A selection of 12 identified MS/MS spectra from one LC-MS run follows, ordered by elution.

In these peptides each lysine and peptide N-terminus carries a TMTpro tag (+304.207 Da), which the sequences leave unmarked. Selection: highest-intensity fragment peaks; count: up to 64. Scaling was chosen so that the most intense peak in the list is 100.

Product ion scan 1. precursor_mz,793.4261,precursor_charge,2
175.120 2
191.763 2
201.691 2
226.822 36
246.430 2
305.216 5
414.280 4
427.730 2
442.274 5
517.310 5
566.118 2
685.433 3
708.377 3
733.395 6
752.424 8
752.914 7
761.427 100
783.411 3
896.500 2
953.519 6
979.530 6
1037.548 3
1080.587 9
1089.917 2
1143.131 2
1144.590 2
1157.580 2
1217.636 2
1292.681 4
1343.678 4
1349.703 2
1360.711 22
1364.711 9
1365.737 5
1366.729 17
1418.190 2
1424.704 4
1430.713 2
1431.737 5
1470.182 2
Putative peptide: HTM[Oxidation]IHEQITR (strong)
Mods: oxidation on M3; Residues the ladder does not order: T2-M3, H5-E6, Q7-T9
Annotation: [(175.120, "y1"), (305.216, "cleaved tag"), (414.280, "a1"), (442.274, "b1"), (517.310, "y4"), (761.427, "precursor-CH4SO^2"), (783.411, "y6"), (896.500, "y7"), (979.530, "y8-CH4SO"), (1080.587, "y9-CH4SO"), (1144.590, "y9"), (1292.681, "b8-H2O")]

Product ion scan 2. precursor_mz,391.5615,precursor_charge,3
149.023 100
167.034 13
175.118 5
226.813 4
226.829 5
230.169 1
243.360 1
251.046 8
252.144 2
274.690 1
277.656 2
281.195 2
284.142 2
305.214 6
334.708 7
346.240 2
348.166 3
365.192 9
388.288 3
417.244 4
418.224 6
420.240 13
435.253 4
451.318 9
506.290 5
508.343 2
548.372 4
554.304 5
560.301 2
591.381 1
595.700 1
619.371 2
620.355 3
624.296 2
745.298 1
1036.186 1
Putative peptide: SNIHELR (strong)
Mods: only the fixed ones; Residues the ladder does not order: S1-N2, E5-L6
Annotation: [(175.118, "y1"), (277.656, "y4^2"), (305.214, "cleaved tag"), (417.244, "y3"), (506.290, "b2"), (554.304, "y4"), (591.381, "a3"), (619.371, "b3")]

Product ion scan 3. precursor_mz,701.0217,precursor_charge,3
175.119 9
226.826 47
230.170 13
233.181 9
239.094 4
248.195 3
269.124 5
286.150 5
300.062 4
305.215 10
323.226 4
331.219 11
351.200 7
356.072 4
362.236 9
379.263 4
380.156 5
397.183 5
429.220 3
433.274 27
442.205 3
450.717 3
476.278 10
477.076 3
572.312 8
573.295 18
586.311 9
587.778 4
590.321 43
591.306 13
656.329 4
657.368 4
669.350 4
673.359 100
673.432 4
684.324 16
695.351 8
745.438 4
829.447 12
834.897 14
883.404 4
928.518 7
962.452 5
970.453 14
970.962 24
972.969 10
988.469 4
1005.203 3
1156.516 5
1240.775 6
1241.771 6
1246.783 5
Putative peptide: QPNGQVWSPQNDDRR (strong)
Mods: only the fixed ones; Residues the ladder does not order: P2-Q5, W7-S8, P9-D13
Annotation: [(175.119, "y1"), (269.124, "int. PNG"), (305.215, "cleaved tag"), (331.219, "y2"), (397.183, "int. PNGQ"), (429.220, "y3-NH3"), (433.274, "b1"), (442.205, "y7-NH3^2"), (450.717, "y7^2"), (695.351, "precursor-NH3^3"), (829.447, "b5"), (834.897, "y14^2"), (883.404, "y7-NH3"), (928.518, "b6"), (1156.516, "y9-NH3")]

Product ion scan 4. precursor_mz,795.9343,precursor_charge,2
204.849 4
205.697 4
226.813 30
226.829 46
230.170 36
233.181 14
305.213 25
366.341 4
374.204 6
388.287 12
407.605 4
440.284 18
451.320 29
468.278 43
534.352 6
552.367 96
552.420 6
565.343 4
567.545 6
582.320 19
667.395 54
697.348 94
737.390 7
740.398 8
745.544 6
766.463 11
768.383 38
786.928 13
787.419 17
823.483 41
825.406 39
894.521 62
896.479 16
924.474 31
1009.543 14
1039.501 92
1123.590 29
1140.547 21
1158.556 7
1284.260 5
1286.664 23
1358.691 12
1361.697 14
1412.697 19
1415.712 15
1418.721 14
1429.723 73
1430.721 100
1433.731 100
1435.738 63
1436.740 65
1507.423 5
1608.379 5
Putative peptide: YNDAGVDTK (very strong)
Mods: only the fixed ones; Residues the ladder does not order: none
Annotation: [(305.213, "cleaved tag"), (440.284, "a1"), (451.320, "y1"), (468.278, "b1"), (534.352, "y2-H2O"), (552.367, "y2"), (582.320, "b2"), (667.395, "y3"), (697.348, "b3"), (766.463, "y4"), (768.383, "b4"), (786.928, "precursor-H2O^2"), (787.419, "precursor-NH3^2"), (823.483, "y5"), (825.406, "b5"), (894.521, "y6"), (896.479, "a6"), (924.474, "b6"), (1009.543, "y7"), (1039.501, "b7"), (1123.590, "y8"), (1140.547, "b8")]

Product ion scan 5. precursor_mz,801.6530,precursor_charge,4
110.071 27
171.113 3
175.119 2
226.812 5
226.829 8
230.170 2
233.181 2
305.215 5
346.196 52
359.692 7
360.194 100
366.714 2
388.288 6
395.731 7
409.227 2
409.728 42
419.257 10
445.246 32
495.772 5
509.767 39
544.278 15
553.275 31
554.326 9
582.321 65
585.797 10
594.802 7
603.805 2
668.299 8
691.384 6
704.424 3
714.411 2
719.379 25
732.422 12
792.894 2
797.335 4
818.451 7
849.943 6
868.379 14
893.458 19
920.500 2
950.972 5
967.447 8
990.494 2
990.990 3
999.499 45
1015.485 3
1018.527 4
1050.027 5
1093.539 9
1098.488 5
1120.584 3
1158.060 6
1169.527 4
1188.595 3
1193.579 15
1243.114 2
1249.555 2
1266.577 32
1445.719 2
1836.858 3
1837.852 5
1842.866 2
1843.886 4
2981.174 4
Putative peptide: NYHVAESTPDSKPAMVAEDYTNR (very strong)
Mods: only the fixed ones; Residues the ladder does not order: Y20-N22
Annotation: [(110.071, "imm(H)"), (171.113, "int. VA"), (175.119, "y1"), (305.215, "cleaved tag"), (360.194, "b3^2"), (409.728, "b4^2"), (419.257, "b1"), (445.246, "b5^2"), (509.767, "b6^2"), (544.278, "b7-H2O^2"), (553.275, "y4"), (554.326, "a2"), (582.321, "b2"), (594.802, "b8-H2O^2"), (603.805, "b8^2"), (668.299, "y5"), (691.384, "a3"), (719.379, "b3"), (732.422, "int. PDSK"), (797.335, "y6"), (818.451, "b4"), (849.943, "y12^2"), (868.379, "y7"), (893.458, "y13^2"), (950.972, "y14^2"), (967.447, "y8"), (990.494, "y15-H2O^2"), (990.990, "y15-NH3^2"), (999.499, "y15^2"), (1018.527, "b6"), (1050.027, "y16^2"), (1093.539, "y17^2"), (1098.488, "y9"), (1158.060, "y18^2"), (1169.527, "y10"), (1188.595, "b8-H2O"), (1193.579, "y19^2"), (1243.114, "y20^2"), (1249.555, "y11-NH3"), (1266.577, "y11")]

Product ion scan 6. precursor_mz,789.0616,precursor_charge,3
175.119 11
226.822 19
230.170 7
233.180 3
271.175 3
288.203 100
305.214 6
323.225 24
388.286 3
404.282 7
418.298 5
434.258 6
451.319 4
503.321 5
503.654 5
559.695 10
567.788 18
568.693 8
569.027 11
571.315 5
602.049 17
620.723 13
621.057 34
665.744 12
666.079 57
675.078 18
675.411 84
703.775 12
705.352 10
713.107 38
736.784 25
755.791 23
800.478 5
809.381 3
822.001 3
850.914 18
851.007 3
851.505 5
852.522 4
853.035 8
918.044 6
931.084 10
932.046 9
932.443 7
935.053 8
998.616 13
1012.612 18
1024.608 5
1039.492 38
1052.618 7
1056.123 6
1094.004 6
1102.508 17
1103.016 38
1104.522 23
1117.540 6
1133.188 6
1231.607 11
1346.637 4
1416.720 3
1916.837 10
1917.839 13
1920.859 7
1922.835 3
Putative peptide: LSNERDDFQYQYVDIR (very strong)
Mods: only the fixed ones; Residues the ladder does not order: S2-E4, R5-D6, F8-Q9, Y10-Q11, V13-D14
Annotation: [(175.119, "y1"), (271.175, "y2-NH3"), (288.203, "y2"), (305.214, "cleaved tag"), (418.298, "b1"), (567.788, "b7^2"), (705.352, "b9^2"), (809.381, "y12^2"), (850.914, "b11^2"), (932.443, "b12^2"), (1039.492, "b14^2"), (1117.540, "b7-NH3"), (1231.607, "y9"), (1346.637, "y10")]

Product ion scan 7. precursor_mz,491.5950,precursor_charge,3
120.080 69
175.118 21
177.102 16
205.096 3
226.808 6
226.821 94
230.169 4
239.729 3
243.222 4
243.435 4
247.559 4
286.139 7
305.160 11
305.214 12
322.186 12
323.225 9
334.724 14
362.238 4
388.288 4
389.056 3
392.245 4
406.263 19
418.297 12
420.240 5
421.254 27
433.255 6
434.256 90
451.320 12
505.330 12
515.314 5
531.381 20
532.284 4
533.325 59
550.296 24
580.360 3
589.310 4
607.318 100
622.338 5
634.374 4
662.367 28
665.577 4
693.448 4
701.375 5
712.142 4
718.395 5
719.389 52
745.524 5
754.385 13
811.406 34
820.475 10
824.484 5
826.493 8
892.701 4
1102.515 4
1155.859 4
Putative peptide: EVEGFGEVFR (very strong)
Mods: only the fixed ones; Residues the ladder does not order: none
Annotation: [(120.080, "imm(F)"), (175.118, "y1"), (177.102, "int. GF-CO"), (205.096, "int. GF"), (286.139, "int. VEG"), (305.160, "y2-NH3"), (305.214, "cleaved tag"), (322.186, "y2"), (406.263, "a1"), (421.254, "y3"), (434.256, "b1"), (505.330, "a2"), (515.314, "b2-H2O"), (532.284, "y4-H2O"), (533.325, "b2"), (550.296, "y4"), (589.310, "y5-H2O"), (607.318, "y5"), (634.374, "a3"), (662.367, "b3"), (701.375, "b4-H2O"), (719.389, "b4"), (754.385, "y6"), (811.406, "y7")]

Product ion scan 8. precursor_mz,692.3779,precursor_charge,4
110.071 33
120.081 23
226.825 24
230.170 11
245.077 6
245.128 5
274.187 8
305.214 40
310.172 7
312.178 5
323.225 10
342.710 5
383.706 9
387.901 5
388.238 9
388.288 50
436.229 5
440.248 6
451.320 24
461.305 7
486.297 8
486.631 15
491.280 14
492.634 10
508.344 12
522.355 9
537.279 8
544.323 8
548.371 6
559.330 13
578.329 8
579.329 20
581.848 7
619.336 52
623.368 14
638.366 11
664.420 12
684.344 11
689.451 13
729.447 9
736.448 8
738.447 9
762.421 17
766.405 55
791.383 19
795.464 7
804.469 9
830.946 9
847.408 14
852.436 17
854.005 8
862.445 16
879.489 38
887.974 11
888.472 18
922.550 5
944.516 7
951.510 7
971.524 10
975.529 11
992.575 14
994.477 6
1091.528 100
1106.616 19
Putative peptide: GEQFLINHKPFYFTGFGR (very strong)
Mods: only the fixed ones; Residues the ladder does not order: G1-E2, G15-R18
Annotation: [(110.071, "imm(H)"), (120.081, "imm(F)"), (245.128, "int. PF"), (305.214, "cleaved tag"), (436.229, "y4"), (491.280, "b2"), (537.279, "y5"), (559.330, "b9^3"), (619.336, "b3"), (684.344, "y6"), (762.421, "y10^2"), (766.405, "b4"), (830.946, "y11^2"), (847.408, "y7"), (879.489, "b5"), (887.974, "y12^2"), (888.472, "y12^2 iso1"), (944.516, "y13^2"), (992.575, "b6"), (994.477, "y8"), (1091.528, "y9"), (1106.616, "b7")]

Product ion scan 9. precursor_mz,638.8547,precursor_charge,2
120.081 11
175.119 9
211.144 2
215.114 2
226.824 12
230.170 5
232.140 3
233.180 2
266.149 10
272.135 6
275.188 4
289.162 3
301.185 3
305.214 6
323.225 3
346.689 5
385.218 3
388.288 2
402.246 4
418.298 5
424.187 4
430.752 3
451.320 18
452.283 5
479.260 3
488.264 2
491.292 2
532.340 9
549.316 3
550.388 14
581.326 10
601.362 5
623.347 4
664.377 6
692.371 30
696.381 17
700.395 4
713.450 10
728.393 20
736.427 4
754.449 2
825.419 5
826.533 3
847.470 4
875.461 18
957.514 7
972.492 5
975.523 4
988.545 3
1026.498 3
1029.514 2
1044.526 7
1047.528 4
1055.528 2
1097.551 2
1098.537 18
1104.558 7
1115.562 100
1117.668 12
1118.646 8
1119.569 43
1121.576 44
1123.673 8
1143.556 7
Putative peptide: FEFFIGGR (very strong)
Mods: only the fixed ones; Residues the ladder does not order: none
Annotation: [(120.081, "imm(F)"), (175.119, "y1"), (215.114, "y2-NH3"), (232.140, "y2"), (272.135, "y3-NH3"), (289.162, "y3"), (305.214, "cleaved tag"), (385.218, "y4-NH3"), (402.246, "y4"), (424.187, "int. EFF"), (452.283, "b1"), (549.316, "y5"), (581.326, "b2"), (696.381, "y6"), (700.395, "a3"), (728.393, "b3"), (825.419, "y7"), (847.470, "a4"), (875.461, "b4"), (988.545, "b5")]

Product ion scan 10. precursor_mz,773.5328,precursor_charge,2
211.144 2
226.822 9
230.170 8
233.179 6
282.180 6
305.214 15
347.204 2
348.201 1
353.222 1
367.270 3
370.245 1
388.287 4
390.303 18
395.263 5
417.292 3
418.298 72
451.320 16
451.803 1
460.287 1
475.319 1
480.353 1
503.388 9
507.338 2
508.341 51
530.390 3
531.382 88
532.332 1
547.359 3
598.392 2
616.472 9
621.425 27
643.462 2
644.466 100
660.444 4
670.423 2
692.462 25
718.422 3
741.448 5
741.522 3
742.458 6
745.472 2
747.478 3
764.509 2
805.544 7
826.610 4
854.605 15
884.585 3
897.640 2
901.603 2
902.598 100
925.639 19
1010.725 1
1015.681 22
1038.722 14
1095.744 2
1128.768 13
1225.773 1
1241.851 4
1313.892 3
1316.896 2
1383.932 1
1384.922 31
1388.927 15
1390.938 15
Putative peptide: LILPLAIGK (very strong)
Mods: only the fixed ones; Residues the ladder does not order: none
Annotation: [(211.144, "int. LP"), (282.180, "int. PLA"), (305.214, "cleaved tag"), (390.303, "a1"), (395.263, "int. LPLA"), (418.298, "b1"), (451.320, "y1"), (451.803, "y6^2"), (503.388, "a2"), (508.341, "y2"), (531.382, "b2"), (616.472, "a3"), (621.425, "y3"), (644.466, "b3"), (692.462, "y4"), (741.522, "b4"), (805.544, "y5"), (826.610, "a5"), (854.605, "b5"), (897.640, "a6"), (902.598, "y6"), (925.639, "b6"), (1010.725, "a7"), (1015.681, "y7"), (1038.722, "b7"), (1095.744, "b8"), (1128.768, "y8")]

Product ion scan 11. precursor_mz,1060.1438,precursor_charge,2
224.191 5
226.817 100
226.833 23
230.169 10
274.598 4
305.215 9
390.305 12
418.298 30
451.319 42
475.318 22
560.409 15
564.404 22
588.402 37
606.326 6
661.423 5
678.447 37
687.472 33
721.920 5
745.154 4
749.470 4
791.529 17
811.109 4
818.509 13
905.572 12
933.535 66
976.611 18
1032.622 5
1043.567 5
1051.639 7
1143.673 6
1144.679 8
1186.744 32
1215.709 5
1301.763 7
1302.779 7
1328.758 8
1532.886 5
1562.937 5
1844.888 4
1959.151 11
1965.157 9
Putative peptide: LGIVMDPIANINIK (very strong)
Mods: only the fixed ones; Residues the ladder does not order: P7-I8
Annotation: [(305.215, "cleaved tag"), (390.305, "a1"), (418.298, "b1"), (451.319, "y1"), (475.318, "b2"), (560.409, "a3"), (564.404, "y2"), (588.402, "b3"), (661.423, "y3-NH3"), (678.447, "y3"), (687.472, "b4"), (791.529, "y4"), (818.509, "b5"), (905.572, "y5"), (933.535, "b6"), (976.611, "y6"), (1143.673, "b8"), (1144.679, "b8 iso1"), (1186.744, "y8"), (1301.763, "y9"), (1328.758, "b10")]

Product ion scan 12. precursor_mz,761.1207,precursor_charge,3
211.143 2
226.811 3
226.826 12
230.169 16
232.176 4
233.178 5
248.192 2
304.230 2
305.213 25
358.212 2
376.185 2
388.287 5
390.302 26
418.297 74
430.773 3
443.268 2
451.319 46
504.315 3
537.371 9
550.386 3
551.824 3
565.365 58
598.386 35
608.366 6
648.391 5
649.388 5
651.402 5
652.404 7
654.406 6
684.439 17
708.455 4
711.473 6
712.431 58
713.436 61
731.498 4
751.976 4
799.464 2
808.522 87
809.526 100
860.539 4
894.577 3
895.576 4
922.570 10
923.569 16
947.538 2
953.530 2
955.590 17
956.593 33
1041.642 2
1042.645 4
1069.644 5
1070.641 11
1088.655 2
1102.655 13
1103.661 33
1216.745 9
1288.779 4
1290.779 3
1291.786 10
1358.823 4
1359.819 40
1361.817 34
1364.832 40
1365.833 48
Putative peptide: ILSLEQNLLNMASVK (very strong)
Mods: only the fixed ones; Residues the ladder does not order: L2-L4, Q6-L9, N10-M11, A12-S13
Annotation: [(305.213, "cleaved tag"), (390.302, "a1"), (418.297, "b1"), (451.319, "y1"), (550.386, "y2"), (708.455, "y4"), (731.498, "b4"), (860.539, "b5"), (953.530, "y6")]
Further peaks fit a co-eluting peptide: LFFPLFK, 2+, precursor 760.48. Ions: b2 565.365, y2 598.386, y3 711.473, b3 712.431, y4 808.522, b5 922.570, y5 955.590, b6 1069.644, y6 1102.655

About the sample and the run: The sample was digested using trypsin. These spectra were measured on Orbitrap Fusion Lumos.